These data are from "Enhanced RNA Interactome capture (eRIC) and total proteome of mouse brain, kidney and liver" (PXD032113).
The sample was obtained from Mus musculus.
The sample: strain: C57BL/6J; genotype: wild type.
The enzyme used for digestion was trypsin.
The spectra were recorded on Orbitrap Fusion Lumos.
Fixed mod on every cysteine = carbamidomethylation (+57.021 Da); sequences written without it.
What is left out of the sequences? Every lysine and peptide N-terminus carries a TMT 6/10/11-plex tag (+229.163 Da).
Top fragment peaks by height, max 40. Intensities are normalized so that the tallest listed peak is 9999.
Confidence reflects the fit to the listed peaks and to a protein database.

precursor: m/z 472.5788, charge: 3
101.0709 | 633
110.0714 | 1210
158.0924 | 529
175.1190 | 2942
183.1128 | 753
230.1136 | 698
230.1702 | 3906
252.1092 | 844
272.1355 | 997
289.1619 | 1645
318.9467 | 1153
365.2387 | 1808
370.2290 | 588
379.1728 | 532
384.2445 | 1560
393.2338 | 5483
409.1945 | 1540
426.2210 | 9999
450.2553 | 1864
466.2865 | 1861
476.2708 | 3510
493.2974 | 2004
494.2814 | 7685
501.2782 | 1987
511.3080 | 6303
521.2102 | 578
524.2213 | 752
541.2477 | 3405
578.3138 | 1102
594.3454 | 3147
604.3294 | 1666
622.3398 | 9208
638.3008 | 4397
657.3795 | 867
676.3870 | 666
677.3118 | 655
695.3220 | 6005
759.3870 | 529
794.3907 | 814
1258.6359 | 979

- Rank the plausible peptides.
  YTQVGPDHNR
Conf.: confident
Could also be: none close

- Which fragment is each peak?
  - 175.1190: y1
- 289.1619: y2
- 426.2210: y3
- 541.2477: y4
- 638.3008: y5
- 695.3220: y6
- 794.3907: y7
- 393.2338: b1
- 494.2814: b2
- 622.3398: b3
- 158.0924: y1-NH3
- 272.1355: y2-NH3
- 409.1945: y3-NH3
- 524.2213: y4-NH3
- 677.3118: y6-H2O
- 476.2708: b2-H2O
- 604.3294: b3-H2O
- 365.2387: a1
- 466.2865: a2
- 594.3454: a3
- 230.1136: internal TQ
- 252.1092: internal HN
- 101.0709: immonium Q
- 110.0714: immonium H
- 230.1702: cleaved tag

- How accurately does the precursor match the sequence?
  m/z calculated: 472.5791. Resulting error: -0.7 ppm.